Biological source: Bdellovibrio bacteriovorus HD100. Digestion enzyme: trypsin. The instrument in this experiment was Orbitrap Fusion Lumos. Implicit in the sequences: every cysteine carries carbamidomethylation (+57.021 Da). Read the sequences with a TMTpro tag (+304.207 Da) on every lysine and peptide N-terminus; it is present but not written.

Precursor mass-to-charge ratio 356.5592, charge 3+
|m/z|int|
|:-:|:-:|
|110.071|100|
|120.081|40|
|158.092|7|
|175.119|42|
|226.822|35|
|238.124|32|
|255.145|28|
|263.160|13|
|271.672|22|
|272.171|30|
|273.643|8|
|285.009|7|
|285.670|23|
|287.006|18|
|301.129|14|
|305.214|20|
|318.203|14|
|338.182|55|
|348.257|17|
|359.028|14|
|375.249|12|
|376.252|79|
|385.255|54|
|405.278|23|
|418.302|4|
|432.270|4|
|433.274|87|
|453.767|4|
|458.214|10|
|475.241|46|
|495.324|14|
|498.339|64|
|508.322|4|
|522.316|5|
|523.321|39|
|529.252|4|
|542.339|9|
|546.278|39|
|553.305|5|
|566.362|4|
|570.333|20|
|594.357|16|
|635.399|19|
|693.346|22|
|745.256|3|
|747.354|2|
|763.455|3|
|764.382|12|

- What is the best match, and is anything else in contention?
  AGLHIPR [secure]

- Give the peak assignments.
  * 110.071 = immonium H
* 433.274 = b2
* 376.252 = b1
* 385.255 = y3
* 175.119 = y1
* 272.171 = y2
* 255.145 = y2-NH3
* 405.278 = a2
* 305.214 = intact tag
* 635.399 = y5
* 348.257 = a1
* 318.203 = y5 2+
* 158.092 = y1-NH3
* 522.316 = y4

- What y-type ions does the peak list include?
  y1, y2, y3, y4 and y5.